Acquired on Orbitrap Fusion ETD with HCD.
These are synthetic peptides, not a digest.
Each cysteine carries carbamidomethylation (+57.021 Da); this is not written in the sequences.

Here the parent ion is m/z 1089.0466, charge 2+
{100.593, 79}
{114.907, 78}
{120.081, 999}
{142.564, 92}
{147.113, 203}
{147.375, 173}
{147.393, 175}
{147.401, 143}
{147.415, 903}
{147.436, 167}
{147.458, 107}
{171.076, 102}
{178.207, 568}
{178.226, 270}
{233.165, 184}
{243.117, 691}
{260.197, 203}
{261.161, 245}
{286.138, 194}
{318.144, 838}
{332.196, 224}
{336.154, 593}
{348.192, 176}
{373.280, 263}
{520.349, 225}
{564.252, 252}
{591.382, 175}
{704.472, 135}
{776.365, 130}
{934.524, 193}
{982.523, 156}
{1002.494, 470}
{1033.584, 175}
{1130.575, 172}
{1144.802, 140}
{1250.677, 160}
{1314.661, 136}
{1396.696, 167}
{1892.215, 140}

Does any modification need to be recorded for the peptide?
Yes, this peptide carries oxidation on M8.

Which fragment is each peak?
147.113 y1 +K; 260.197 y2 +L; 373.280 y3 +L; 520.349 y4 +F; 591.382 y5 +A; 704.472 y6 +L; 934.524 y8 +DD; 1033.584 y9 +V; 1396.696 y12 +M(+15.99)DT; 336.154 b3 +TSF; 171.076 b2-H2O; 318.144 b3-H2O; 233.165 internal FL-CO; 261.161 internal FL; 332.196 internal FLA; 348.192 internal SFL; 120.081 immonium F

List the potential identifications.
TSFLAFNM(+15.99)DTVDDLAFLLK
Reliability: confident

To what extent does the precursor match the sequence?
Computed m/z 1089.0454, giving +1.1 ppm error.

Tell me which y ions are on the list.
y1, y2, y3, y4, y5, y6, y8, y9 and y12.

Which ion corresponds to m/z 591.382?
m/z 591.382 is y5: the last 5 residues (AFLLK), charge 1+.